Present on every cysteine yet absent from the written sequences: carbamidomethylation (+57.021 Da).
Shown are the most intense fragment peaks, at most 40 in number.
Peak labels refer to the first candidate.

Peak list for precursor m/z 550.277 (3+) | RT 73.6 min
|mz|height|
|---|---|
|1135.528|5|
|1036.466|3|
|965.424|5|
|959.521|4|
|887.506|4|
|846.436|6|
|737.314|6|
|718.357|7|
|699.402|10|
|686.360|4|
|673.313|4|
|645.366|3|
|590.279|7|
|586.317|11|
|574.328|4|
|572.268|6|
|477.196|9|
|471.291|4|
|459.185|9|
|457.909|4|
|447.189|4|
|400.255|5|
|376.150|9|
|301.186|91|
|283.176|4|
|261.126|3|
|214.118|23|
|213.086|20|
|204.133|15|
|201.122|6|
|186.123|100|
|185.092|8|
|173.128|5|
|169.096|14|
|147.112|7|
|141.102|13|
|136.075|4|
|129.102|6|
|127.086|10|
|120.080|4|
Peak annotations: y1 = 147.112 | y2 = 204.133 | y3 = 301.186 | y4 = 400.255 | y5 = 471.291 | y6 = 586.317 | y7 = 699.402 | y8 = 846.436 | y9 = 959.521 | y13^2 = 718.357 | b2 = 214.118 | y1-18 = 129.102 | y13-64^2 = 686.360 | a2 = 186.123 | a3 = 283.176 | int. PD-28 = 185.092 | int. PD = 213.086 | int. LM[Oxidation] = 261.126 | int. PDY = 376.150 | int. M[Oxidation]LDA = 447.189 | int. PDYT = 477.196 | int. PDYTL = 590.279 | int. PDYTLM[Oxidation] = 737.314 | Y immonium = 136.075
Candidate: NVPDYTLM[Oxidation]LDAVPGK
How sure: 99%
PTMs: oxidation on M8 | Theoretical neutral mass: 1647.8178 Da | Matched intensity: 79% | Backbone bonds with an ion: 10 of 14 | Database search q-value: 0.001 | From protein: Putative heme-copper oxidase subunit II (coxB, A0A060HPG5) | Protein's organism: Nitrososphaera viennensis | Precursor neutral mass: 1647.809 Da | Residues the ladder does not order: N1-V2, P3-T6

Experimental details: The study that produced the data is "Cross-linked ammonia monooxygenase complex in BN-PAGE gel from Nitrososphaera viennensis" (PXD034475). Sample origin: Nitrososphaera viennensis EN76. Sample conditions: strain: EN76; material: membrane protein complex (ammonia monooxygenase band); treatment: DSSO cross-linking; medium: freshwater medium with ammonium chloride and pyruvate, continuous culture; extract: DDM membrane extract, BN-PAGE band 7. The peptides result from digestion with trypsin. The measurements used Q Exactive HF as the mass spectrometer and HCD for fragmentation.